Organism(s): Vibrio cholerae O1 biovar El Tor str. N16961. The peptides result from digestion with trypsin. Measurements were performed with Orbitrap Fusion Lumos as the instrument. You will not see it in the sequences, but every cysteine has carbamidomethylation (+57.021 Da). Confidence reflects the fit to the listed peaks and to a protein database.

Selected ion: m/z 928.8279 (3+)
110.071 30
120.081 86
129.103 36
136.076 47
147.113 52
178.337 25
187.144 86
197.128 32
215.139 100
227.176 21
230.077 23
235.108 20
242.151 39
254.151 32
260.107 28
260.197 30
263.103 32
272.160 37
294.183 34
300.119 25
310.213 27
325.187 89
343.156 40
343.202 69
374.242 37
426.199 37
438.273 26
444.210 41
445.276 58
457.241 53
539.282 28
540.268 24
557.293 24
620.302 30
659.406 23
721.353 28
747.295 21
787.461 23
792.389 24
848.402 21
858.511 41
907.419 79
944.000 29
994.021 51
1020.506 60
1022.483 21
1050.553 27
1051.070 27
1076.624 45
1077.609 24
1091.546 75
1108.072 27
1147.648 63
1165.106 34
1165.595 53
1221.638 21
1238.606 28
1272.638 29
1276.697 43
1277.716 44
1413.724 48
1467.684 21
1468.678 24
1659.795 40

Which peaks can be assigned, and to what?
ion	m/z
y1	147.113
y2	260.197
y3	374.242
y4	445.276
y6	659.406
y7	787.461
y8	858.511
y10	1076.624
y11	1147.648
y12	1276.697
y13	1413.724
y15	1659.795
y18²⁺	994.021
y19²⁺	1050.553
y20²⁺	1108.072
y21²⁺	1165.106
y22²⁺	1221.638
b3	242.151
b4	343.202
y1-H2O	129.103
b4-H2O	325.187
b5-H2O	438.273
internal-IT-CO	187.144
internal-IT-H2O	197.128
internal-IT	215.139
internal-LI	227.176
internal-ND	230.077
internal-GIT-H2O	254.151
internal-GIT	272.160
internal-TLND	444.210
imm. H	110.071
imm. F	120.081

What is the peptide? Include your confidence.
AGITLNDLTLIDMHEAFAAQTLANLK
Chance of being right: 99%